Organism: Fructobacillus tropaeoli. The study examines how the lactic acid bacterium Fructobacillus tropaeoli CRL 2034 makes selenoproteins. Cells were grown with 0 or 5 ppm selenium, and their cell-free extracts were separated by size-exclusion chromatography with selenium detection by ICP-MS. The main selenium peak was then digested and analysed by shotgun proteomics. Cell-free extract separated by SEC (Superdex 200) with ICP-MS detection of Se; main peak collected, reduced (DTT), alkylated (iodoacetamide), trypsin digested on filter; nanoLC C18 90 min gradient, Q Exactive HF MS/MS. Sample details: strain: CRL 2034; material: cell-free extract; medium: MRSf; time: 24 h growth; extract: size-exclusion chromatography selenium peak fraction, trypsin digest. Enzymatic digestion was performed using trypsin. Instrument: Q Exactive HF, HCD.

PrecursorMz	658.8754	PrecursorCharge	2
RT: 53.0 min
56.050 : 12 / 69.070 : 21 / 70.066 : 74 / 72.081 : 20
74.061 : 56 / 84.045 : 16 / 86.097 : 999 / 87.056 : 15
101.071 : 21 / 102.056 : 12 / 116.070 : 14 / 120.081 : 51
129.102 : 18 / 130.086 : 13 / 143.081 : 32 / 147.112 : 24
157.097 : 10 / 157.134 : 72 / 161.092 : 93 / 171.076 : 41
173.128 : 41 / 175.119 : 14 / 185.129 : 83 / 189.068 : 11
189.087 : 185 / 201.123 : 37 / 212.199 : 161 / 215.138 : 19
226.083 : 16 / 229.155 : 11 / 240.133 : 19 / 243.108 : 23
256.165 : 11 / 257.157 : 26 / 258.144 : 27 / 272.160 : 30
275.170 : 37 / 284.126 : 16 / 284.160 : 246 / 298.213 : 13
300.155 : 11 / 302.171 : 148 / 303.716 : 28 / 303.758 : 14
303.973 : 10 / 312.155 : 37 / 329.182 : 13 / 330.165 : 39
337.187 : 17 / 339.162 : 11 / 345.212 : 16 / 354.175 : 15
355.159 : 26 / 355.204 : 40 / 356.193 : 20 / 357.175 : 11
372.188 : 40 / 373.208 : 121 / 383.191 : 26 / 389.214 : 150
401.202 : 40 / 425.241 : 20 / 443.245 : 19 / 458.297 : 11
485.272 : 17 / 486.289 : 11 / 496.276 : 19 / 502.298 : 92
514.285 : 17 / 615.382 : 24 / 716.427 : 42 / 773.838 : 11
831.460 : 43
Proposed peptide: TSIAIDTILNQK
Confidence: 0.99
Mass error: +1.2 ppm | Explained intensity: 78% | Bond coverage: 10 of 11 | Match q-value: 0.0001 | Source protein: ATP synthase subunit alpha (atpA, A0A3F3HG85) | Protein positions: 176-187 | Protein's organism: Fructobacillus tropaeoli | Observed mass: 1315.736 Da
Labelled peaks:
147.112,y1 +K
275.170,y2 +Q
389.214,y3 +N
502.298,y4 +L
615.382,y5 +I
716.427,y6 +T
831.460,y7 +D
189.087,b2 +TS
302.171,b3 +I
373.208,b4 +A
486.289,b5 +I
129.102,y1-18
130.086,y1-17
258.144,y2-17
372.188,y3-17
485.272,y4-17
171.076,b2-18
284.160,b3-18
74.061,a1
161.092,a2
345.212,a4
458.297,a5
157.134,internal IA-28
173.128,internal SI-28
185.129,internal IA
201.123,internal SI
215.138,internal TI
243.108,internal NQ
272.160,internal SIA
298.213,internal IAI
300.155,internal AID
312.155,internal IDT-18
330.165,internal IDT
356.193,internal LNQ
401.202,internal AIDT
84.045,imm. Q-17
86.097,imm. L/I
87.056,imm. N
101.071,imm. Q